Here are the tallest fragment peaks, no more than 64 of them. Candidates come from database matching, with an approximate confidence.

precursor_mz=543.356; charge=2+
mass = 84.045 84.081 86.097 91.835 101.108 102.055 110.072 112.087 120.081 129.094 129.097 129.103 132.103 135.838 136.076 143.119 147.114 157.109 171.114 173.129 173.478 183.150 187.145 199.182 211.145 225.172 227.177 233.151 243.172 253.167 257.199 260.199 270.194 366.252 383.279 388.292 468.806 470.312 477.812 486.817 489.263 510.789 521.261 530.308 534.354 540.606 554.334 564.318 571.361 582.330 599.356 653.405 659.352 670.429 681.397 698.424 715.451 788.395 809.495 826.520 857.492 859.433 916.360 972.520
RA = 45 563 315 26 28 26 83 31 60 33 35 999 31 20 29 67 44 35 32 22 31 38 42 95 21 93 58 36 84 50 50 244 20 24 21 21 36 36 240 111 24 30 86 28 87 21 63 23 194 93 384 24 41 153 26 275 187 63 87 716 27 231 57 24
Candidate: RLLSEVKKL (confidence 0.99)
Modified residues: none
Molecular formula: C49H92N14O13
Monoisotopic mass: 1084.6968 Da
Share of listed intensity explained: 57%
Backbone bonds with an ion: 7 of 8
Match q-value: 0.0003
Residues the ladder does not order: R1-L2
Peak labels: b7 (826.520) | imm K-NH3 (84.081) | b5 (599.356) | imm L/I (86.097) | b6 (698.424) | y2 (260.199) | b8^2 (477.812) | a5 (571.361) | a6 (670.429) | b5-NH3 (582.330) | prec-H2O^2 (534.354) | b7-NH3 (809.495) | y2-NH3 (243.172) | int(KK) (257.199) | b2-NH3 (253.167) | imm E-H2O (84.045) | b8-H2O^2 (468.806) | b4 (470.312) | y1 (132.103) | imm R-NH3 (112.087) | imm K (101.108) | imm E (102.055) | b6-NH3 (681.397) | b3-NH3 (366.252) | y3 (388.292) | b3 (383.279) | b2 (270.194)
Likely co-fragmented peptide: LLAEENQRL, charge 2, m/z 543.30; its peaks: b2 (227.177) | y4 (530.308) | y5 (659.352) | y6 (788.395) | y7 (859.433) | y8 (972.520)

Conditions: The specimen is from Homo sapiens. The analysis was done without digesting the sample with a protease. Instrument = Orbitrap Fusion; fragmentation = HCD.